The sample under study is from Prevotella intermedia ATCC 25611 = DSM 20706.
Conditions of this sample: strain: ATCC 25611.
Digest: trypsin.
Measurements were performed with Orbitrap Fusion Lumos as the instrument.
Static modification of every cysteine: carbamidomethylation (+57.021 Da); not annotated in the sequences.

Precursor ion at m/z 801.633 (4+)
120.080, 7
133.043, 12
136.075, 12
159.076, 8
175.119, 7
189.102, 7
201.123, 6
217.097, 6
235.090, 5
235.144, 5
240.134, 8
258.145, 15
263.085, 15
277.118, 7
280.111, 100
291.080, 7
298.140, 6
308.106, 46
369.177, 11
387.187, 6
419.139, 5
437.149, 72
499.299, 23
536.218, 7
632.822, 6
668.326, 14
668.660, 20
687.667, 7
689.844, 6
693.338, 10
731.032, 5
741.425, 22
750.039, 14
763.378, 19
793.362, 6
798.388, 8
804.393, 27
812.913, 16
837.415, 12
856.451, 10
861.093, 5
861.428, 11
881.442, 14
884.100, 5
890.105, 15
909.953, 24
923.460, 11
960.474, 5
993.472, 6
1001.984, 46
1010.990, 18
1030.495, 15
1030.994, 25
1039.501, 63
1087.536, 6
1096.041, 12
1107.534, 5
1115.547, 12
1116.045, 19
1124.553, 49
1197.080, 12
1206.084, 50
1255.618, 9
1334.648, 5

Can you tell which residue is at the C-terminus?
R, arginine.

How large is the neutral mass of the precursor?
Subtract 1.00728 from the m/z and multiply the result by 4: 3202.503 Da.

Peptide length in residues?
Residue count: 27.

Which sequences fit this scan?
1. CFEVSAVYGLGW(+15.99)GHVFNHRDDLEPINR: 0.90

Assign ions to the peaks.
280.111 -> a2; 437.149 -> b3; 1039.501 -> y17^2; 1206.084 -> y20^2; 1124.553 -> y19^2; 1001.984 -> y16-H2O^2; 308.106 -> b2; 804.393 -> y20^3; 1030.994 -> y17-NH3^2; 909.953 -> y15^2; 499.299 -> y4; 741.425 -> y6; 1116.045 -> y19-NH3^2; 763.378 -> y12^2; 1010.990 -> y16^2; 812.913 -> y13^2; 258.145 -> VSA internal; 890.105 -> y23^3; 1030.495 -> y17-H2O^2; 750.039 -> y19^3; 881.442 -> y14^2; 1096.041 -> y18^2; 1197.080 -> y20-H2O^2; 1115.547 -> y19-H2O^2; 133.043 -> a1; 136.075 -> imm Y; 837.415 -> y21^3; 861.428 -> y22^3 M+1; 693.338 -> y17^3; 856.451 -> y7; 1255.618 -> y21^2; 159.076 -> SA internal; 240.134 -> VSA-H2O internal; 277.118 -> FE internal; 175.119 -> y1; 536.218 -> b4; 120.080 -> imm F; 689.844 -> y11^2; 387.187 -> EVSA internal; 632.822 -> y10^2; 1087.536 -> y18-NH3^2; 793.362 -> b7; 419.139 -> b3-H2O; 861.093 -> y22^3; 731.032 -> y18^3; 1334.648 -> y23^2